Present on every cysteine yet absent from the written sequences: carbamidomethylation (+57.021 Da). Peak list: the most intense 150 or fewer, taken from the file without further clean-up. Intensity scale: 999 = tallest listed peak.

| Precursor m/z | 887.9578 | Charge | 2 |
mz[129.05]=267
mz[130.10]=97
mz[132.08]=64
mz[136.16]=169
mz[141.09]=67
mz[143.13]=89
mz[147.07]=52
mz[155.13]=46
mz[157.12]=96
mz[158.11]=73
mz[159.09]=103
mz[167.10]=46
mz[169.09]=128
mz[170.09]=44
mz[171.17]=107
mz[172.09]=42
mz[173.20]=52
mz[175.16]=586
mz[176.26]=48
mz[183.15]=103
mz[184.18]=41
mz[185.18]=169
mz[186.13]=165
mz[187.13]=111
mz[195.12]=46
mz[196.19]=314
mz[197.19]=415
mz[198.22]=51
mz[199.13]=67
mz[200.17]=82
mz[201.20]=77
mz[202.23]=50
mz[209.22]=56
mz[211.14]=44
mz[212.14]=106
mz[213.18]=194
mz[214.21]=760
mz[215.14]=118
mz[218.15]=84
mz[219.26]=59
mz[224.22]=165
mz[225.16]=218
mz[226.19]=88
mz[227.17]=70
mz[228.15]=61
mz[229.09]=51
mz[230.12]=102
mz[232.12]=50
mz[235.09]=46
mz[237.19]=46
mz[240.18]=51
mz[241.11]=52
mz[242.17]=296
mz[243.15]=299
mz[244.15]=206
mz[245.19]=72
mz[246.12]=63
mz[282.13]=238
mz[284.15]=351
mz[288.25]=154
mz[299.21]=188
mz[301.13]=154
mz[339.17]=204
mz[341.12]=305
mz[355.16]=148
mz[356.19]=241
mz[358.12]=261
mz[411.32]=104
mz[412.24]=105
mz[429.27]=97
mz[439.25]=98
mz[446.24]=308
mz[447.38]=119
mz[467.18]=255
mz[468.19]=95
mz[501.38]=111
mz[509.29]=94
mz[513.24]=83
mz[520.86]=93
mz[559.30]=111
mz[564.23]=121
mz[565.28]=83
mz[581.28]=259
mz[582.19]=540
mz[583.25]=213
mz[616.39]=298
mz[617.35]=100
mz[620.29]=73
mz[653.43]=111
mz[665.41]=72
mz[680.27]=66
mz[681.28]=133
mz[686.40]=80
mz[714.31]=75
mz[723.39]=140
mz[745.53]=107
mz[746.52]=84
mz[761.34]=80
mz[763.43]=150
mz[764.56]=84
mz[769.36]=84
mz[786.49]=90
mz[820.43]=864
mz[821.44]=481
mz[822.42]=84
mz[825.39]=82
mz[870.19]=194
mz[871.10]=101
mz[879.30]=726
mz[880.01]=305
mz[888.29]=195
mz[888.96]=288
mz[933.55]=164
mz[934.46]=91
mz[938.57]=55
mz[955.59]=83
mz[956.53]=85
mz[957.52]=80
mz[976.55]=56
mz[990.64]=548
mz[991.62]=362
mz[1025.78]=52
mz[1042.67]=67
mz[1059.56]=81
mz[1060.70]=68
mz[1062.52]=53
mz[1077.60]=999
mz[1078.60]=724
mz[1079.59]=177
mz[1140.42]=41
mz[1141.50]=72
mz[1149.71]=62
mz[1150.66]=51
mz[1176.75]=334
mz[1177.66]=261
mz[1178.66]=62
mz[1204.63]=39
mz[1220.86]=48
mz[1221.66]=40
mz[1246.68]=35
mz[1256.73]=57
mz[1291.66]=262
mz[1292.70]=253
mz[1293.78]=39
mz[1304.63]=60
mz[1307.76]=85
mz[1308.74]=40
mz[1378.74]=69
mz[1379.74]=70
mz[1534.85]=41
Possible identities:
1. QLGGQDVSGIGFGLGVDR	confident
Mods: none
Calculated monoisotopic mass: 1773.9010 Da
Explained intensity: 51%
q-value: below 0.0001
Protein match: Histidine--tRNA ligase (hisS, A0QWK7)
Stretches of unproven order: Q1-L2, G15-D17
Fragment assignments: y11 1077.60; y8 820.43; a2 214.21; precursor-H2O²⁺ 879.30; y11 13C 1078.60; y1 175.16; y10 990.64; b6-NH3 582.19; y8 13C 821.44; y10 13C 991.62; y12 1176.75; y4 446.24; y6 616.39; b2 242.17; y13 1291.66; y12 13C 1177.66; b6-H2O 581.28; y13 13C 1292.70; b4 356.19; b3-NH3 282.13; b2-NH3 225.16; b6-NH3 13C 583.25; b4-NH3 339.17; b3 299.21; b2-H2O 224.22; y9 933.55; y7 763.43; b7-NH3 681.28; y4 13C 447.38; y5 559.30; y6 13C 617.35; y4-NH3 429.27; y1-H2O 157.12; y9 13C 934.46; y7 13C 764.56; b10 955.59; b9-NH3 825.39; y11-H2O 1059.56; b12-H2O 1141.50; y11-H2O 13C 1060.70; b10-NH3 938.57

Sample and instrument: Sample origin: Mycolicibacterium smegmatis. Sample conditions: material: whole cells; medium: Middlebrook 7H9; time: mid-exponential phase (OD600 0.8); genotype: wild type. Protease for the digest: trypsin. The mass spectrometer used for acquisition was Orbitrap Fusion. Fragments were measured at unit resolution, so match them within 0.5 m/z.